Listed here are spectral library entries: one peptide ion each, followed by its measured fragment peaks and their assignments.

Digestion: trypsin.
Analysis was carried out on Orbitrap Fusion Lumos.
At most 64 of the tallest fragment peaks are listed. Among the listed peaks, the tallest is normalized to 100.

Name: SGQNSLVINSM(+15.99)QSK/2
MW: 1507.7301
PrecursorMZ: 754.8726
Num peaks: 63
129.100 21
130.086 9 y1-NH3
136.076 19
145.061 20 b2
147.112 24 y1
158.091 9
162.087 12
175.119 20
178.266 24
185.164 13
186.088 16
201.122 18
202.081 18
223.157 10
241.018 12
243.109 13
255.109 14 b3-H2O
258.145 13
261.158 19
273.119 27 b3
288.132 14
312.126 12
313.187 11
315.166 23 NSL internal
342.141 19
362.203 17 y3
370.132 18 b4-NH3
381.180 14
439.155 26
470.327 17
474.197 23 b5
477.175 13 NSM(+15.99)Q internal
500.213 13
509.238 25 y4
524.241 16
532.270 31 y5-CH4SO
542.254 26
596.274 27 y5
646.312 55 y6-CH4SO
649.771 4
650.268 20
658.281 40
690.304 26
691.320 20
710.318 91 y6
713.326 21
736.332 31
759.396 67 y7-CH4SO
760.388 20
823.395 99 y7
841.437 17
858.464 97 y8-CH4SO
870.517 33
873.207 17
922.463 70 y8
971.539 57
1033.575 19
1035.567 25 y9
1080.253 17
1122.577 22 y10
1236.640 27 y11
1297.542 53
1443.658 100
Assignment confidence: 0.99